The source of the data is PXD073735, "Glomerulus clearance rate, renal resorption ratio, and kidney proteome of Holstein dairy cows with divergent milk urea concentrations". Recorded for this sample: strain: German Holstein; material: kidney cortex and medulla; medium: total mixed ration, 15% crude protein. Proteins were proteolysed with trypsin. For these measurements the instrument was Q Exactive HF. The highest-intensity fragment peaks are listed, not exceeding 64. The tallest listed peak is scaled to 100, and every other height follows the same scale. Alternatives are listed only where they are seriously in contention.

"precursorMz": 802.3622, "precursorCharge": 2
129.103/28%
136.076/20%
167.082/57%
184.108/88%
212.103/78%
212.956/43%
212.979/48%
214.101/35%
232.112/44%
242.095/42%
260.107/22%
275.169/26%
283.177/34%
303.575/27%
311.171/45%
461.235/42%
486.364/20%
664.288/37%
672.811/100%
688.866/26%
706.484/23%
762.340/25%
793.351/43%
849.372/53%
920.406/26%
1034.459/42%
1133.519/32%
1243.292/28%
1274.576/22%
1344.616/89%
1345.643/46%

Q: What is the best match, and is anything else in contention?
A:
1. QMPNVNASWDGEGAK - secure

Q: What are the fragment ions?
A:
* 129.10 = y1-H2O
* 184.11 = int PN-CO
* 212.10 = int PN
* 232.11 = a2
* 242.10 = b2-H2O
* 260.11 = b2
* 275.17 = y3
* 311.17 = int PNV
* 461.24 = y5
* 672.81 = y13^2
* 762.34 = y7
* 793.35 = precursor-H2O^2
* 849.37 = y8
* 920.41 = y9
* 1034.46 = y10
* 1133.52 = y11
* 1344.62 = y13

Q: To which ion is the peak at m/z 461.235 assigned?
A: mz=461.235; ion=y5; description=the last 5 residues (GEGAK), charge 1+